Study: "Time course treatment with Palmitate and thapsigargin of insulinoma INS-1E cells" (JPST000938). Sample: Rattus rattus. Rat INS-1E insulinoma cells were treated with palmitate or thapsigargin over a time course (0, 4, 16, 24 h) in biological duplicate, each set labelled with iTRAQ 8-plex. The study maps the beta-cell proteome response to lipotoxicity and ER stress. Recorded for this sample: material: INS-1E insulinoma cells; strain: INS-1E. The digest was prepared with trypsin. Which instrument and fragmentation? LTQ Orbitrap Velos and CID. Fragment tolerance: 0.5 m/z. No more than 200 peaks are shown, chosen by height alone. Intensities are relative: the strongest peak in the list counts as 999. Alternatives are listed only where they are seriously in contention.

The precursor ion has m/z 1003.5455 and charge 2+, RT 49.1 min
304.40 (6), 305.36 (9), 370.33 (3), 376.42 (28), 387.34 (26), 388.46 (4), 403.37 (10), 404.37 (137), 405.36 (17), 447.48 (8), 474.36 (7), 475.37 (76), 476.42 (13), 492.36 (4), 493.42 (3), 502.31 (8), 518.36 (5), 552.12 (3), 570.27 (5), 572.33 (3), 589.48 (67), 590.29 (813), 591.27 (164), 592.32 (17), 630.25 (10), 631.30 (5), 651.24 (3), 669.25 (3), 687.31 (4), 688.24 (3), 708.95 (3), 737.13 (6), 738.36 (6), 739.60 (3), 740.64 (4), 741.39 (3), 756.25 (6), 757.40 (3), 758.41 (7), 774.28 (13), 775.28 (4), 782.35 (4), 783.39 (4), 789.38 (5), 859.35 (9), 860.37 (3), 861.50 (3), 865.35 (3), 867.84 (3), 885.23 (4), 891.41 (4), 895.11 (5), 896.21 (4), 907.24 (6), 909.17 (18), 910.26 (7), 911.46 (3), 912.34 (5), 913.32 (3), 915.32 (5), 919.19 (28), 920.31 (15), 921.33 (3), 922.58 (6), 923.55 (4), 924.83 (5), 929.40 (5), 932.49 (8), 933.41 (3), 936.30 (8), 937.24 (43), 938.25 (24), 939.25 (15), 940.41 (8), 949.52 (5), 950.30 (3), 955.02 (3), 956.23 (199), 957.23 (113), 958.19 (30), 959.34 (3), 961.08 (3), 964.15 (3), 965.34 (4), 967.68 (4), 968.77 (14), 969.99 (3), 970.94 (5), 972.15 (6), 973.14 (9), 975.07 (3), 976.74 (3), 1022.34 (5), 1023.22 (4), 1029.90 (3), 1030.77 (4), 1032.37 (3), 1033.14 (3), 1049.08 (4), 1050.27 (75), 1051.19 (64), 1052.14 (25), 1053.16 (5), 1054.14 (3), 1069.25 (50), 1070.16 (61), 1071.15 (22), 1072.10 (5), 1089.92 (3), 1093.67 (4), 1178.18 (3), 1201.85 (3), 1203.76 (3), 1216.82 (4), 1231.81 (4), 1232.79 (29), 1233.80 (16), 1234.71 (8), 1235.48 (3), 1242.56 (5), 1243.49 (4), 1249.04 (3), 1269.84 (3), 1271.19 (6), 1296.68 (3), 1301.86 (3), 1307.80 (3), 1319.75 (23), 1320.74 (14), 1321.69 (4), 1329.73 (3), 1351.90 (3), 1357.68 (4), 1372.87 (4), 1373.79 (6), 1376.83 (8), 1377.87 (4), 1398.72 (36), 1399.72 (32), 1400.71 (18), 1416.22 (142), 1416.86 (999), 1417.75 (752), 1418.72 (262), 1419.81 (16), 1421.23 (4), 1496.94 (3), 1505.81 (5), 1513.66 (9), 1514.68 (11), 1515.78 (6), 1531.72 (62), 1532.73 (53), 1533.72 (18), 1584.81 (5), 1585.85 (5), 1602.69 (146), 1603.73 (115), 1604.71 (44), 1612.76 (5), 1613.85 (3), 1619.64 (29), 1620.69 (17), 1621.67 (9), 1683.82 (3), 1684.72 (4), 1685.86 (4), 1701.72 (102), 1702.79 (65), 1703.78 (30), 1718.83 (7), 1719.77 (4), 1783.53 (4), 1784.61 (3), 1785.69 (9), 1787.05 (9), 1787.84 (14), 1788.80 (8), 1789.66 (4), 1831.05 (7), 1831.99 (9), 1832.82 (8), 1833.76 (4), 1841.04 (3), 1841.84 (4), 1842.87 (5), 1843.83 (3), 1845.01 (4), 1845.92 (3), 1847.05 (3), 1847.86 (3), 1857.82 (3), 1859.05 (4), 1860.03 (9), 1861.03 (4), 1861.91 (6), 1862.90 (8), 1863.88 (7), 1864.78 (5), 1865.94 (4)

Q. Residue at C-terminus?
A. The residue is arginine (R).

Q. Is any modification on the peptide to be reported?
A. Yes, it has an iTRAQ 8-plex tag on the N-terminus.

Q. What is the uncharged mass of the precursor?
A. A neutral mass of 2005.076 Da follows from (m/z − 1.00728) × 2.

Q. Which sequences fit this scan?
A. [iTRAQ8plex]-VADPSYLPTQQDVLR (0.99)

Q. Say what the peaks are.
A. y3 (387.34); y8 (956.23); y10 (1232.79); y11 (1319.75); y12 (1416.86); y13 (1531.72); y14 (1602.69); b1 (404.37); b2 (475.37); b3 (590.29); b6 (937.24); b7 (1050.27); b12 (1619.64); y12-18 (1398.72); b13-17 (1701.72); a1 (376.42); y3 isotope (388.46); b1 isotope (405.36); b2 isotope (476.42); b3 isotope (591.27); b6 isotope (938.25); y8 isotope (957.23); b7 isotope (1051.19); y10 isotope (1233.80); y11 isotope (1320.74); y12 isotope (1417.75); y13 isotope (1532.73); y14 isotope (1603.73); b12 isotope (1620.69); b13-17 isotope (1702.79)

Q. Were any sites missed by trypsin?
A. The peptide contains none.

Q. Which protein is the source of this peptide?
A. Guanine nucleotide-binding protein G(q) subunit alpha (Gnaq, P82471, Rattus norvegicus), residues 167 to 181 (not unique: other genes encoding it, 1).

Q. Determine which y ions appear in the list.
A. y3, y8, y10, y11, y12, y13 and y14.